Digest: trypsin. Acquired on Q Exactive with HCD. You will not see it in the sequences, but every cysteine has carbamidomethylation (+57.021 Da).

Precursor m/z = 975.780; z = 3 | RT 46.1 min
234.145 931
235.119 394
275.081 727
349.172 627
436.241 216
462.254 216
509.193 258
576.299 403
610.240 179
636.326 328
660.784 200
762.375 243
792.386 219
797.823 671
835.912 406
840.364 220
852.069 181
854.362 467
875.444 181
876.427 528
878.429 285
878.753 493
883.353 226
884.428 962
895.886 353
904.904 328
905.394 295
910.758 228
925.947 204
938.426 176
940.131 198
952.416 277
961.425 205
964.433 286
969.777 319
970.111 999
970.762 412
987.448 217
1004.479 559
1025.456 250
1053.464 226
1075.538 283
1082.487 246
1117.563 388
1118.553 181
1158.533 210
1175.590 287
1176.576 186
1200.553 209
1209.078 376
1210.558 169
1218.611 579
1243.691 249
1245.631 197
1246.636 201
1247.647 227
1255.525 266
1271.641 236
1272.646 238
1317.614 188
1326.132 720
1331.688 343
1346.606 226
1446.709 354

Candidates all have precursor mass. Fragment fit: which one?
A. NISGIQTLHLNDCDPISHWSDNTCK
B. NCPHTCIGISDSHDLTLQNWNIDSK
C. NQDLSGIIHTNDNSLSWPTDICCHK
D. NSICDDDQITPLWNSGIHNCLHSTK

Pick B, NCPHTCIGISDSHDLTLQNWNIDSK.

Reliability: 99%
Fragment assignments: 234.145 (y2) | 235.119 (int(PH)) | 275.081 (b2) | 349.172 (y3) | 462.254 (y4) | 509.193 (b4) | 576.299 (y5) | 610.240 (b5) | 762.375 (y6) | 792.386 (y13++) | 797.823 (b14++) | 835.912 (y14++) | 852.069 (y22+++) | 854.362 (b15++) | 876.427 (y7) | 883.353 (b7) | 884.428 (y15-H2O++) | 895.886 (b16-H2O++) | 904.904 (b16++) | 952.416 (b17-H2O++) | 961.425 (b17++) | 969.777 (prec-H2O+++) | 970.111 (prec-NH3+++) | 987.448 (y8-NH3) | 1004.479 (y8) | 1025.456 (b18++) | 1053.464 (b9) | 1082.487 (b19++) | 1117.563 (y9) | 1158.533 (y20++) | 1200.553 (y21-NH3++) | 1209.078 (y21++) | 1218.611 (y10) | 1255.525 (b11) | 1317.614 (y23-NH3++) | 1326.132 (y23++) | 1331.688 (y11) | 1346.606 (b23++) | 1446.709 (y12)